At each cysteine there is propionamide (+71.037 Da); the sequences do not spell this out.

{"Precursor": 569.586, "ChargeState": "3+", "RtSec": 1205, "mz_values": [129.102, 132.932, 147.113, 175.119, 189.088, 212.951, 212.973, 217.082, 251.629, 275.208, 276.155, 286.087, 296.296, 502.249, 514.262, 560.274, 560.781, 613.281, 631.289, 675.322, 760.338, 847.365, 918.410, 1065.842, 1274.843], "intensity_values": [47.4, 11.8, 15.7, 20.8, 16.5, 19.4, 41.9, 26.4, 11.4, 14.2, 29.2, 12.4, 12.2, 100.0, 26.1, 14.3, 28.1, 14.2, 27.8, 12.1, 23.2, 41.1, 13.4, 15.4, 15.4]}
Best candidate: LKECEDASEEPEEK [confident]
Bonds covered: 7 of 13 | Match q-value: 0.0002 | Protein's organism: Bos taurus | Residues the ladder does not order: L1-D6, P11-E12
Peak labels: 147.113 -> y1; 276.155 -> y2; 502.249 -> y4; 251.629 -> y4^2; 631.289 -> y5; 760.338 -> y6; 847.365 -> y7; 918.410 -> y8; 129.102 -> y1-H2O; 613.281 -> y5-H2O; 189.088 -> internal SE-CO; 217.082 -> internal SE

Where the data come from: Source species: Bos taurus. Experimental condition: strain: German Holstein; material: kidney cortex and medulla; medium: total mixed ration, 15% crude protein. Proteolysis was carried out with trypsin. The instrument used was Q Exactive HF.